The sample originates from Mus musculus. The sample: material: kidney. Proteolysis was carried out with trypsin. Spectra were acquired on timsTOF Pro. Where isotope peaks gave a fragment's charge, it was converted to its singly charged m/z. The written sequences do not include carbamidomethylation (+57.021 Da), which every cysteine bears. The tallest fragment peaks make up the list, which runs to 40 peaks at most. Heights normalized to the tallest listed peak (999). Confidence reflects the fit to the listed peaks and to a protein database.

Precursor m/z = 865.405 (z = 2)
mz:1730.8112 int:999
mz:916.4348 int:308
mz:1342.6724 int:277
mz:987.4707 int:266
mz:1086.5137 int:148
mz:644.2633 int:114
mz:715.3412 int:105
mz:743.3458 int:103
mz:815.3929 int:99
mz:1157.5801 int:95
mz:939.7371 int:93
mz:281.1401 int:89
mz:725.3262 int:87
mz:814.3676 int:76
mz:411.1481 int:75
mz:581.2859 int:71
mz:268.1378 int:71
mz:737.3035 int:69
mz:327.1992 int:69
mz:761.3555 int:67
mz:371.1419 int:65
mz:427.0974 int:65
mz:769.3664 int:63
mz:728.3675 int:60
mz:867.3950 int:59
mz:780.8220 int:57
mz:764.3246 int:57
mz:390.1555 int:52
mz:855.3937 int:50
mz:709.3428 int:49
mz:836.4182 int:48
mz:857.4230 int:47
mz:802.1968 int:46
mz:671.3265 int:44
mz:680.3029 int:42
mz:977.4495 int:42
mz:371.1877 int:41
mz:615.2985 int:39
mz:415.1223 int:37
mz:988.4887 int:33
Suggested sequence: EVCPSAVAPEDGEK[+86.0368]R
Confidence: very low
Neutral mass: 1728.795 Da
Fragment ions: 371.1419: b3-H2O, 644.2633: b6, 671.3265: y12^2, 715.3412: a7, 725.3262: b7-H2O, 743.3458: b7, 814.3676: b8, 916.4348: y7, 987.4707: y8, 1157.5801: y10